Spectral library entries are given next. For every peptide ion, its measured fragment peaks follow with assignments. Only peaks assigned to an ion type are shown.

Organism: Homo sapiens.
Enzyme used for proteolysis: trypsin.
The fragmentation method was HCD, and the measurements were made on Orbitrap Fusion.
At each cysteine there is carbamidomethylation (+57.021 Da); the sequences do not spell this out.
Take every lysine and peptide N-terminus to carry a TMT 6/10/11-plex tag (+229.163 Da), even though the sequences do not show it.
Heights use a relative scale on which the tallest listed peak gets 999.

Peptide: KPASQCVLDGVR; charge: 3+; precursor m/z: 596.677
158.092 71 y1-NH3
175.118 461 y1
230.169 917 cleaved tag
257.159 74 y2-NH3
294.217 177 b1(2+)
314.181 62 y3-NH3
331.208 999 y3
378.261 162 b3(2+)
421.774 96 b4(2+)
485.808 280 b5(2+)
559.321 71 y5
559.423 76 a1
565.819 379 b6(2+)
591.000 62 prec-NH3(3+)
615.357 183 b7(2+)
658.392 92 y6
729.414 215 b9(2+)
757.911 63 b10(2+)
818.422 122 y7
1104.559 69 y10
1201.592 429 y11
Match confidence: near certain, 99%

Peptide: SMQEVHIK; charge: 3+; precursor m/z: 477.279
223.154 185 int(HI-CO)
230.169 383 cleaved tag
237.134 76 int(VH)
251.149 116 int(HI)
313.713 306 y3(2+)
317.201 114 b1
328.203 85 y6(3+)
376.275 970 y1
420.247 69 a2
448.241 340 b2
471.238 65 b6(2+)
489.358 972 y2
548.305 95 a3
576.299 482 b3
626.417 323 y3
677.345 320 a4
705.342 999 b4
725.487 59 y4
776.411 138 a5
804.410 436 b5
Match confidence: near certain, 99%

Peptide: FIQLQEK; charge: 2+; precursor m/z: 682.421
120.080 148 immonium F
230.170 999 cleaved tag
349.243 139 a1
376.275 320 y1
377.235 281 b1
462.326 47 a2
490.321 150 b2
505.319 108 y2
590.391 37 a3
616.351 46 y3-NH3
618.381 200 b3
633.376 138 y3
673.908 32 prec-NH3(2+)
731.466 87 b4
746.462 118 y4
857.488 46 y5-NH3
859.526 93 b5
874.520 86 y5
987.602 93 y6
Match confidence: near certain, 99%

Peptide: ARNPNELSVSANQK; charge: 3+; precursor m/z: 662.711
212.103 89 int(NP)
229.158 135 b2(2+)
230.170 999 cleaved tag
286.179 127 b3(2+)
376.275 570 y1
383.215 81 b5-NH3(2+)
391.728 135 b5(2+)
447.736 115 b6-NH3(2+)
456.247 761 b6(2+)
487.306 111 y2-NH3
504.338 313 y2
512.791 261 b7(2+)
547.299 288 b8-H2O(2+)
554.323 255 b3-NH3
556.307 941 b8(2+)
571.349 85 b3
596.832 122 b9-H2O(2+)
601.350 100 y3-NH3
605.843 277 b9(2+)
618.377 472 y3
640.355 152 b10-H2O(2+)
649.359 241 b10(2+)
657.034 147 prec-NH3(3+)
675.868 87 b11-H2O(2+)
689.413 302 y4
741.894 104 b12(2+)
759.424 108 y5-NH3
765.416 108 y12(2+)
776.446 737 y5
875.521 137 y6
883.495 90 a6
894.465 180 b6-NH3
911.487 212 b6
962.546 216 y7
1024.561 69 b7
1075.624 124 y8
1094.588 97 b8-NH3
1111.590 187 b8
Match confidence: near certain, 99%

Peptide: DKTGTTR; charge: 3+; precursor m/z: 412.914
158.092 307 y1-NH3
175.119 999 y1
230.170 509 cleaved tag
259.140 113 y2-NH3
276.166 90 y2
345.196 315 b1
351.729 101 b2(2+)
402.254 108 b3(2+)
406.912 153 prec-H2O(3+)
430.765 316 b4(2+)
434.235 135 y4
446.774 473 y6(2+)
472.280 154 b5-H2O(2+)
481.289 427 b5(2+)
522.803 114 b6-H2O(2+)
535.280 148 y5
Match confidence: near certain, 99%

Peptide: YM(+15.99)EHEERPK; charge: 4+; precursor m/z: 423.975
136.076 186 immonium Y
230.170 890 cleaved tag
237.168 92 y2(2+)
267.109 91 int(EH)
315.218 99 y3(2+)
342.192 346 y6(3+)
365.239 472 a1
370.734 53 y4-H2O(2+)
376.275 313 y1
379.739 371 y4(2+)
393.234 514 b1
407.975 534 prec-CH4SO(4+)
408.224 283 prec-CH4SO(4+) isotope
415.190 50 int(EER)
435.257 174 y5-H2O(2+)
435.749 64 y5-NH3(2+)
444.261 999 y5(2+)
473.328 388 y2
476.270 270 b2-CH4SO
504.275 68 y6-NH3(2+)
512.789 430 y6(2+)
540.268 97 b2
568.302 55 y7-H2O(2+)
577.313 287 y7(2+)
605.313 422 b3-CH4SO
669.310 103 b3
Match confidence: near certain, 99%